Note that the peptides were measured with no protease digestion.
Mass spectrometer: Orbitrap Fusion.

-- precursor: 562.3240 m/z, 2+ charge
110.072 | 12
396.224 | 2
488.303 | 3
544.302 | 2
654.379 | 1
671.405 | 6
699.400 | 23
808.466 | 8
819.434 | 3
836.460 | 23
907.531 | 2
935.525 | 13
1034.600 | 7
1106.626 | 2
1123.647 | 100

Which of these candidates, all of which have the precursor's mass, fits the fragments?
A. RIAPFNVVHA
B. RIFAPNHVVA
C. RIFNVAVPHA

Pick B, RIFAPNHVVA. The counts of b and y ions that match are 2 for A, 5 for B and 1 for C.

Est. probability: 99%
Marked peaks: imm. H 110.072, b4 488.303, a6 671.405, b6 699.400, a7 808.466, b7-NH3 819.434, b7 836.460, a8 907.531, b8 935.525, b9 1034.600, parent 1123.647